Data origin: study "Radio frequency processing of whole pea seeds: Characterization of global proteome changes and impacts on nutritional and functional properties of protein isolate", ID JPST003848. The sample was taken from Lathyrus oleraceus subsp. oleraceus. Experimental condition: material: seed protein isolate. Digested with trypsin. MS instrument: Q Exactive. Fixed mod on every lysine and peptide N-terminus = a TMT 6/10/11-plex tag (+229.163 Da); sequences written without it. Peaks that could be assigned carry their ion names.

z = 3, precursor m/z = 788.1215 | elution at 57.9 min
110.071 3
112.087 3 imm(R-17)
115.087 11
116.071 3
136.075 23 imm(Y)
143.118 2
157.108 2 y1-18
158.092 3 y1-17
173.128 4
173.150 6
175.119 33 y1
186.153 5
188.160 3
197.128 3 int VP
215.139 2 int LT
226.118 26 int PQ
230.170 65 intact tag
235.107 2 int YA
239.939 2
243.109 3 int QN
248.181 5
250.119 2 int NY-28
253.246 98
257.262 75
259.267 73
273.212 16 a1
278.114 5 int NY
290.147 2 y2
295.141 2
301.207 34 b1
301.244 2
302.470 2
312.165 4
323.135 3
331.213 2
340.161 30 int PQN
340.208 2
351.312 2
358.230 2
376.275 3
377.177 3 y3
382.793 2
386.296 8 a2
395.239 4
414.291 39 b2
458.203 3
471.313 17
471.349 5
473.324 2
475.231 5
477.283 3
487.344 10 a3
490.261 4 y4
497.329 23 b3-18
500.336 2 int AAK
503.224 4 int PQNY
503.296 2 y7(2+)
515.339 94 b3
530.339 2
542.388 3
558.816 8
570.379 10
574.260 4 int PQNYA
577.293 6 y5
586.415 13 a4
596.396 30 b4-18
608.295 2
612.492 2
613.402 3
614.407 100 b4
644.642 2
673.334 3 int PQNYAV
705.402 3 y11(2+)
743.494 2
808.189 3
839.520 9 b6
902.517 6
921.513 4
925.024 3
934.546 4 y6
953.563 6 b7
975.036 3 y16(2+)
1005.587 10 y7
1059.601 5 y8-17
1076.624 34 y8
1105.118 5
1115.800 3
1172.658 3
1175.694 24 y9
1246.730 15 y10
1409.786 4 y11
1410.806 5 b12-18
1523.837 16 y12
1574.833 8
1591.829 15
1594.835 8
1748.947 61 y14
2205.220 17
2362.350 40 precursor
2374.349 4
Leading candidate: ALTVPQNYAVAAKSLSDR (confidence 0.99)
PTMs: only the fixed ones
Chemical formula: C99[13C]8H178N26[15N]2O31
Monoisotopic mass: 2361.3422 Da
Error: +0.2 ppm
Bonds covered: 16 of 17
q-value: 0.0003
Observed mass: 2361.343 Da
Order taken from the database: P5-Q6